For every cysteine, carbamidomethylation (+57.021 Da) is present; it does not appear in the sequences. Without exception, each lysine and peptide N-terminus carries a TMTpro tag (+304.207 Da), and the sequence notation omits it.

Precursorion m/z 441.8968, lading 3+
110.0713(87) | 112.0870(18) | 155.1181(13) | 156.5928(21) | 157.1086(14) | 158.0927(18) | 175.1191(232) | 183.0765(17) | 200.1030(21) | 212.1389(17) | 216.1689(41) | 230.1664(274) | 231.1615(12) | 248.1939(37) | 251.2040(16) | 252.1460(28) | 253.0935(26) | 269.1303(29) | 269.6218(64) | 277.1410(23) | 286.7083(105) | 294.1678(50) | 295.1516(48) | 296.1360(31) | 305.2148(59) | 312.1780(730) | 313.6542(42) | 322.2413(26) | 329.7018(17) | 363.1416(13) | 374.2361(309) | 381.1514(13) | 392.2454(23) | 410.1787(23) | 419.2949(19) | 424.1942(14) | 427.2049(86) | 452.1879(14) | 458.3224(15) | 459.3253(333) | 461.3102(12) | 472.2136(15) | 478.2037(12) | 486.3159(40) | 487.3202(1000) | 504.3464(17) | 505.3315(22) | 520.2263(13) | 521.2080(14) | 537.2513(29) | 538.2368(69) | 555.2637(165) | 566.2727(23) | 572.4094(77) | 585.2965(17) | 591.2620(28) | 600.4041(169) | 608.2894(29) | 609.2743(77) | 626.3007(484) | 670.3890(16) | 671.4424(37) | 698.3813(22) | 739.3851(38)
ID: S[+79.9663]LIAQDHR
Reliability: 99%
Modifications: phosphorylation on S1 | Bonds covered: 7 of 7 | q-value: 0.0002 | Observed mass: 1322.669 Da | Order not fixed by the main ion series: none
Identified fragments:
y1: 175.1191
y2: 312.1780
y2++: 156.5928
y3: 427.2049
y4: 555.2637
y5: 626.3007
y5++: 313.6542
y6: 739.3851
b1: 472.2136
b2: 585.2965
b3: 698.3813
y1-H2O: 157.1086
y1-NH3: 158.0927
y2-H2O: 294.1678
y2-NH3: 295.1516
y3-NH3: 410.1787
y4-H2O: 537.2513
y4-NH3: 538.2368
y4-H2O++: 269.1303
y4-NH3++: 269.6218
y5-H2O: 608.2894
y5-NH3: 609.2743
b2-H3PO4: 487.3202
b3-H3PO4: 600.4041
b4-H3PO4: 671.4424
a3: 670.3890
internal-AQ: 200.1030
internal-DH: 253.0935
internal-QDH: 381.1514
internal-AQDH: 452.1879
immonium H: 110.0713
immonium R-NH3: 112.0870
intact tag: 305.2148

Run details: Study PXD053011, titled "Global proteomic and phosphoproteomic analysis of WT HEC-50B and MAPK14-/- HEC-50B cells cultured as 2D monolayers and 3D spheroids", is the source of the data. Source organism: Homo sapiens. The study asks how 3D spheroid culture, which mimics malignant peritoneal effusion, changes the proteome and phosphoproteome of high grade endometrial carcinoma cells, and whether the kinase MAPK14 (p38a) is needed for these changes. Wild type and MAPK14 knockout HEC-50B cells were grown as 2D monolayers or 3D spheroids for 12 days in biological triplicate, then TMTpro 16plex labelled and pooled. These runs are the phosphopeptide-enriched fractions of the pooled plex. Sample conditions: strain: HEC-50B; material: cells; time: 12 days culture; extract: phosphopeptides (Fe-NTA enrichment); mixed conditions: wild type and MAPK14 knockout, 2D monolayer and 3D spheroid; fraction: 3. The proteins underwent trypsin digestion. Note that the data were acquired on Orbitrap Exploris 480 with HCD fragmentation.